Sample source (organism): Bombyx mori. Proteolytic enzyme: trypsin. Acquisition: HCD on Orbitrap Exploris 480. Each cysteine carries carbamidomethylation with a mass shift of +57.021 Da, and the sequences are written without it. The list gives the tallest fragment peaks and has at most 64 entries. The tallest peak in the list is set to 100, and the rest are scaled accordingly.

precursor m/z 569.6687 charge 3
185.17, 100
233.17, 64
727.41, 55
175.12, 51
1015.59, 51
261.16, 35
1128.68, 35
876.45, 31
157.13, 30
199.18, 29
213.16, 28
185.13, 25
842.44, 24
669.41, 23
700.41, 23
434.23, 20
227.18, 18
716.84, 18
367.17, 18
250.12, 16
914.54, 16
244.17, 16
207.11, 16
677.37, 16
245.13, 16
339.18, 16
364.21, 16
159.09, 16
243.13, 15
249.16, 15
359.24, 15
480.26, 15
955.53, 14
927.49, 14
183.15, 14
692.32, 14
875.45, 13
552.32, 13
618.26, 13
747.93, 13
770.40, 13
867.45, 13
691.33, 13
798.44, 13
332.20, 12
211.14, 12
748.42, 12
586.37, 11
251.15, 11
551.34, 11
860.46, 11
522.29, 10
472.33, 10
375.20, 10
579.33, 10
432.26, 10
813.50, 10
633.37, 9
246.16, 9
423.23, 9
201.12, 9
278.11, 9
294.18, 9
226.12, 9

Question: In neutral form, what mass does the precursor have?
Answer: 1705.984 Da; that is (m/z − 1.00728) times 3.

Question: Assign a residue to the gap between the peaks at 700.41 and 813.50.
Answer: Gap: 113.09 | Match: leucine or isoleucine (L/I) | Residue mass: 113.08

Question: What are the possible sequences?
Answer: LVGTAHLTTLNNLIAR
Conf.: 99%

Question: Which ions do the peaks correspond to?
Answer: 175.12: y1, 246.16: y2, 359.24: y3, 472.33: y4, 586.37: y5, 700.41: y6, 813.50: y7, 914.54: y8, 1015.59: y9, 1128.68: y10, 633.37: y11(2+), 747.93: y14(2+), 213.16: b2, 579.33: b6, 552.32: b11-H2O(2+), 185.17: a2
Likely also present: ALIDPAALAER/2 at m/z 570.32, with 185.13: b2, 375.20: y3, 727.41: y7, 842.44: y8, 955.53: y9